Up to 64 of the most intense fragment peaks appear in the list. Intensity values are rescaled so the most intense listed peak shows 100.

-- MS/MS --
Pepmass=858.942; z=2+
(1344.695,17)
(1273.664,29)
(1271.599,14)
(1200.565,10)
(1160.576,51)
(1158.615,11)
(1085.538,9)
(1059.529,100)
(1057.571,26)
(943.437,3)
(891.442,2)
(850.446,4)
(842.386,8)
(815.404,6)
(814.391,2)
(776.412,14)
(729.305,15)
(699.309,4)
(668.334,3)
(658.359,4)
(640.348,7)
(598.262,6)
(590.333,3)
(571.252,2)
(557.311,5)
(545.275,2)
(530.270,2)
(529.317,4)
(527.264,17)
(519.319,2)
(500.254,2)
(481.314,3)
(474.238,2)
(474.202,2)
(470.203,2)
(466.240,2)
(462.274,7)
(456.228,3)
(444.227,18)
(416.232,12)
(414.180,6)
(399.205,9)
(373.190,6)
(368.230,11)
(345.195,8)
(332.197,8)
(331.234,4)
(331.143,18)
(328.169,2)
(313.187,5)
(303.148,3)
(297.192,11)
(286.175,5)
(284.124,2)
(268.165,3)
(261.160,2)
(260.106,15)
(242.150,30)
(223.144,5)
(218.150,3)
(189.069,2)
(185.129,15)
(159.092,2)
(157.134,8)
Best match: LAGMALTPADWQMIAK - firm
Elemental formula: C77H125N19O21S2
Calculated mass: 1715.8739 Da
Matched intensity: 68%
Bonds covered: 12 of 15
Protein: BC094435 protein (BC094435, Q0VGN5)
Position in protein: 23-38
Taxon: Mus musculus
Order taken from the database: L1-A2, P8-A9, A15-K16
Assignments: [(218.15, "y2"), (331.23, "y3"), (462.27, "y4"), (590.33, "y5"), (776.41, "y6"), (891.44, "y7"), (1059.53, "y9"), (530.27, "y9 2+"), (1160.58, "y10"), (1273.66, "y11"), (1344.70, "y12"), (185.13, "b2"), (242.15, "b3"), (373.19, "b4"), (444.23, "b5"), (557.31, "b6"), (658.36, "b7"), (640.35, "b7-H2O"), (157.13, "a2"), (345.20, "a4"), (416.23, "a5"), (529.32, "a6"), (189.07, "int GM"), (260.11, "int QM"), (268.17, "int ALT-H2O"), (284.12, "int PAD"), (286.18, "int ALT"), (331.14, "int AGMA"), (470.20, "int PADW"), (598.26, "int PADWQ"), (729.31, "int PADWQM"), (159.09, "immonium W")]

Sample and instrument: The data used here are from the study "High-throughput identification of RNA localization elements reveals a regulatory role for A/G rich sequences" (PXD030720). The sample was taken from Mus musculus. Sample details: material: RNA pull-down eluate from differentiated neuronal cell lysate; extract: desthiobiotinylated RNA affinity purification. The proteins had been digested by trypsin. Instrument for these spectra: Q Exactive HF. These are deconvoluted peaks, so an ion of higher charge, the precursor included, can appear at its 1+ m/z.